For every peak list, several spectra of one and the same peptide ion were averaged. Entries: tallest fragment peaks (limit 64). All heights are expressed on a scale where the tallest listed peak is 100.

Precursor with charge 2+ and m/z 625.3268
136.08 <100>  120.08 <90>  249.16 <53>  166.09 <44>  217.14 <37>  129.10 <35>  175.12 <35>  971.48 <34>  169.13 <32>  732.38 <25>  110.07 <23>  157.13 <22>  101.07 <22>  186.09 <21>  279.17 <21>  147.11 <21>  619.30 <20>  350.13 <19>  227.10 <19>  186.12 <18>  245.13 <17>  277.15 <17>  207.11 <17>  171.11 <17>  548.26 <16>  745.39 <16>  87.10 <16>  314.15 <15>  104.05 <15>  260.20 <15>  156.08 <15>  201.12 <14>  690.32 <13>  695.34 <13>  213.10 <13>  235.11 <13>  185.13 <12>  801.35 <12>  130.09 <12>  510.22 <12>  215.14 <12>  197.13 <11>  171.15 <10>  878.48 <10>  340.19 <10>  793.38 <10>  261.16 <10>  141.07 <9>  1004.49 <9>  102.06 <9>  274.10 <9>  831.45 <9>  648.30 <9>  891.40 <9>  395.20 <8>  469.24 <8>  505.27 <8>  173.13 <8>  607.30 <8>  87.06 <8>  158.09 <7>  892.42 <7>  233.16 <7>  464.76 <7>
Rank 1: LYGKPDAPELF (0.90)
Mods: none
Elemental formula: C60H88N12O17
Theoretical neutral mass: 1248.6390 Da
Explained peaks: 102.06 = imm. E | 120.08 = imm. F | 136.08 = imm. Y | 166.09 = y1 | 249.16 = a2 | 261.16 = y2-H2O | 277.15 = b2 | 279.17 = y2 | 340.19 = internal-PEL | 505.27 = y4 | 510.22 = internal-PDAPE | 745.39 = b7 | 971.48 = b9

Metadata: The biological source of the sample is Escherichia coli. Peptide fragmentation: HCD.